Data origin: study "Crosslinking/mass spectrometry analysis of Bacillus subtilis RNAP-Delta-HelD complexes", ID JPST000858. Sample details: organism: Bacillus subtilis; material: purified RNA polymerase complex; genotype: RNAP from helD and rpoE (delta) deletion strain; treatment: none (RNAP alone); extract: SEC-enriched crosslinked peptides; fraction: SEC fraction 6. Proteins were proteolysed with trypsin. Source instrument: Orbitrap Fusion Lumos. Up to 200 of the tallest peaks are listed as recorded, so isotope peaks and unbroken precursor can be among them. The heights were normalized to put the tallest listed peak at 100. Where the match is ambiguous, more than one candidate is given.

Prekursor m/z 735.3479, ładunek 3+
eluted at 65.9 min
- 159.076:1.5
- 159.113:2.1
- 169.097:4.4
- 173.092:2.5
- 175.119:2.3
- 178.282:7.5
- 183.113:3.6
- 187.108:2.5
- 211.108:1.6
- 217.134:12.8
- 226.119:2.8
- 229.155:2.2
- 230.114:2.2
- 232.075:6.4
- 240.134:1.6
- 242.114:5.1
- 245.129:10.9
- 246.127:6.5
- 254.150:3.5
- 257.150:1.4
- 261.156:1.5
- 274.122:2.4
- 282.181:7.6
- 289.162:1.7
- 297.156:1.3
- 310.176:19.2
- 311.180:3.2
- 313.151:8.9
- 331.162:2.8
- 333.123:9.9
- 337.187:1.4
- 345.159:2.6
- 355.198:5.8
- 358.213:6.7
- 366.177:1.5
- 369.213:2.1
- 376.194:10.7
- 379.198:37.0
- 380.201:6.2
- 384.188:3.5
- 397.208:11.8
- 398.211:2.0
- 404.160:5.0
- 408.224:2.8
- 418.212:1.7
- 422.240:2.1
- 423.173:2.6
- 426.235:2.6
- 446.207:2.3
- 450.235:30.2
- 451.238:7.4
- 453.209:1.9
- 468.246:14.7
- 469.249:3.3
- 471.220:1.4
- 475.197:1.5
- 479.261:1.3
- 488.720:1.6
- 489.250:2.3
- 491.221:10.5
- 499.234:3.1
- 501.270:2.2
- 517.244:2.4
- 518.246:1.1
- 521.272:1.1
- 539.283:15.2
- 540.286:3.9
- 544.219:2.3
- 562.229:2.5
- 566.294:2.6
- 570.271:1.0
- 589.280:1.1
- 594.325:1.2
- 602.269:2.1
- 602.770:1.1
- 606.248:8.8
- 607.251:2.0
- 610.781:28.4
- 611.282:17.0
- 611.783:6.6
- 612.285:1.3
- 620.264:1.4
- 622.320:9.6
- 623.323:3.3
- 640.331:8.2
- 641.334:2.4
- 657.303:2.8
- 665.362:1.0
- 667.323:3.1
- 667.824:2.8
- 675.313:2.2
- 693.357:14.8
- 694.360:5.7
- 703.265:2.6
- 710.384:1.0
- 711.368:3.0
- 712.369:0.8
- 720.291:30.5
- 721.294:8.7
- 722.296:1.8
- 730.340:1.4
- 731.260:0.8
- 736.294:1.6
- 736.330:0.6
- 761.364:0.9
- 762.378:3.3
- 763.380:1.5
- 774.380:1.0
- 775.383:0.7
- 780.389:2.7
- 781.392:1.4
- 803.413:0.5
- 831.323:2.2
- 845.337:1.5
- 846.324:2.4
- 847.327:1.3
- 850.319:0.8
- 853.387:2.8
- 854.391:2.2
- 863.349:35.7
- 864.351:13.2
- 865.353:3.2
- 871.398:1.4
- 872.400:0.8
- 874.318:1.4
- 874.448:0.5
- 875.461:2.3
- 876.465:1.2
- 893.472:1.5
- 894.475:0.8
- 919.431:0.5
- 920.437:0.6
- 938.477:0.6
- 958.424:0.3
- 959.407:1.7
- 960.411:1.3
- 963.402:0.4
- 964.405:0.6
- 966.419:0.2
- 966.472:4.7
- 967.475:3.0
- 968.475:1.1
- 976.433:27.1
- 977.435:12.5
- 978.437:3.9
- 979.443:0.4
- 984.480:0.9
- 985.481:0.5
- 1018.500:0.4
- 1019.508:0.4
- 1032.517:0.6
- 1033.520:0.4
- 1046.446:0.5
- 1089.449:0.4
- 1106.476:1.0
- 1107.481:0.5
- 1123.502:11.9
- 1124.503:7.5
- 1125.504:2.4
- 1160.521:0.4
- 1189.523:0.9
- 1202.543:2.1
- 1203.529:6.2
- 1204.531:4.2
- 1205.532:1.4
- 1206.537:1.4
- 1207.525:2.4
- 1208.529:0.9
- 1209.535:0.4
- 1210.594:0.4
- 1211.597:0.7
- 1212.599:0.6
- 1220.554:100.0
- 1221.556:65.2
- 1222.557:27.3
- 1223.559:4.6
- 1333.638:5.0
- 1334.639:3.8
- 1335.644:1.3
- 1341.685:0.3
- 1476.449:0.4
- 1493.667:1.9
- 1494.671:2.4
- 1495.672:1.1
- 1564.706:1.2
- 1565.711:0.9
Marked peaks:
ion	m/z
y1	175.12
y2	289.16
y3	376.19
y4	491.22
y5	620.26
y7	863.35
y8	976.43
y8^2	488.72
y9	1123.50
y10	1220.55
y10^2	610.78
y11	1333.64
y11^2	667.32
y12	1493.67
y13	1564.71
b2	211.11
b3	310.18
b4	397.21
b5	468.25
b6	539.28
b7	640.33
b8	711.37
b9	871.40
b10	984.48
b13	1341.69
y7-18	845.34
y7-17	846.32
y7-18^2	423.17
y8-18	958.42
y8-17	959.41
y9-17	1106.48
y10-18	1202.54
y10-17	1203.53
y10-17^2	602.27
b4-18	379.20
b5-18	450.24
b6-18	521.27
b7-18	622.32
b8-18	693.36
b9-18	853.39
b10-18	966.47
b12-18	1210.59
a2	183.11
a3	282.18
a4	369.21
SA internal	159.08
VS-28 internal	159.11
VS-18 internal	169.10
AT internal	173.09
VS internal	187.11
PF-28 internal	217.13
SAA internal	230.11
AC[+57.0215] internal	232.08
PF internal	245.13
C[+57.0215]I-28 internal	246.13
C[+57.0215]I internal	274.12
SAAT internal	331.16
TAC[+57.0215] internal	333.12
AC[+57.0215]I internal	345.16
IPF internal	358.21
ATAC[+57.0215] internal	404.16
TAC[+57.0215]I internal	446.21
C[+57.0215]IPF internal	518.25
PFLENE internal	730.34
b3 13C	311.18
b4-18 13C	380.20
b4 13C	398.21
b5-18 13C	451.24
b5 13C	469.25
b6 13C	540.29
y10-17^2 13C	602.77
y10^2 13C	611.28
y10^2 13C2	611.78
y10^2 13C3	612.29
b7-18 13C	623.32
b7 13C	641.33
y11^2 13C	667.82
b8-18 13C	694.36
b8 13C	712.37
y7-17 13C	847.33
b9-18 13C	854.39
y7 13C	864.35
y7 13C2	865.35
b9 13C	872.40
y8-17 13C	960.41
b10-18 13C	967.48
b10-18 13C2	968.48
y8 13C	977.44
y8 13C2	978.44
y8 13C3	979.44
b10 13C	985.48
y9-17 13C	1107.48
y9 13C	1124.50
y9 13C2	1125.50
y10-17 13C	1204.53
y10-17 13C2	1205.53
y10-17 13C3	1206.54
y10 13C	1221.56
y10 13C2	1222.56
y10 13C3	1223.56
y11 13C	1334.64
y11 13C2	1335.64
y12 13C	1494.67
y12 13C2	1495.67
y13 13C	1565.71
Proposed sequence: [-17.0265]-QVVSAATAC[+57.0215]IPFLENEDSNR (0.99)
PTMs: cyclisation to pyroglutamate on the N-terminus and carbamidomethylation on C9 | Calculated mass: 2203.0215 Da | Precursor error: +0.1 ppm | Share of listed intensity explained: 81% | Cleavages seen: 17 of 19 | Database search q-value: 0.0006 | Order not shown by the fragments: Q1-V2, E14-N15